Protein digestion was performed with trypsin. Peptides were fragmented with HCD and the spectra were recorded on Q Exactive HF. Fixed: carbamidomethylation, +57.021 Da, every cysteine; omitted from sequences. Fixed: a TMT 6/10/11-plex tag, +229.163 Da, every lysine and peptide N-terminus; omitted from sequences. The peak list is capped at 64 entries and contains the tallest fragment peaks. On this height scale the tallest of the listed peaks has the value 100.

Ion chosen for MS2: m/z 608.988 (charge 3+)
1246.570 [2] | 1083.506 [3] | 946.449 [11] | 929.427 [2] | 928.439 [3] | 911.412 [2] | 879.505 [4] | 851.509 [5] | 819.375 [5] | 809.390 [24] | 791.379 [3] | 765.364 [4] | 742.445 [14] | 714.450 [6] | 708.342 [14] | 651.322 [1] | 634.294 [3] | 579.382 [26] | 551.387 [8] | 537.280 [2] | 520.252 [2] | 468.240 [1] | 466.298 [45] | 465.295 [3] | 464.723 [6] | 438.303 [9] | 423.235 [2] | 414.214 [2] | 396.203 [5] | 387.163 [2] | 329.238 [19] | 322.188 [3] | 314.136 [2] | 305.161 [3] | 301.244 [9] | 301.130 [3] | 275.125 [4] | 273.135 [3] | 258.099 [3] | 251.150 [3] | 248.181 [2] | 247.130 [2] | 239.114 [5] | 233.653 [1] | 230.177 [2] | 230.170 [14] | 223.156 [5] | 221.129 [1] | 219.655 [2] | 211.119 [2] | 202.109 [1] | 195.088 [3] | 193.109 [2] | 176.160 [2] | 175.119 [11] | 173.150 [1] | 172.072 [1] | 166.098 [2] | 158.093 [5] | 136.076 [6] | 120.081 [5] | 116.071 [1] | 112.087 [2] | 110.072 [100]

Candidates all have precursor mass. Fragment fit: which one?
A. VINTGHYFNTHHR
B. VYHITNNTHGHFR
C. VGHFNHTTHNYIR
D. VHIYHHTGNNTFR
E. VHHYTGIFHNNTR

VHIYHHTGNNTFR, labeled D. Matching the b and y ions to the spectrum gives 3 for A, 5 for B, 2 for C, 16 for D and 4 for E.

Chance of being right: 0.99
Fragment matches:
Imm-H 110.072
Imm-R-17 112.087
Imm-F 120.081
Imm-Y 136.076
y1-17 158.093
int GN 172.072
y1 175.119
int HT-28 211.119
int HI-28 223.156
intact tag 230.170
b2(2+) 233.653
int HT 239.114
int HH-28 247.130
int HI 251.150
int YH-28 273.135
int HH 275.125
int YH 301.130
a1 301.244
y2-17 305.161
y2 322.188
b1 329.238
int TGNN 387.163
int HIY 414.214
y3 423.235
a2 438.303
y8-18(2+) 464.723
b2 466.298
y4-17 520.252
y4 537.280
a3 551.387
b3 579.382
y5-17 634.294
y5 651.322
y6 708.342
a4 714.450
b4 742.445
y7-18 791.379
y7 809.390
a5 851.509
b5 879.505
y8-18 928.439
y8-17 929.427
y8 946.449
y9 1083.506
y10 1246.570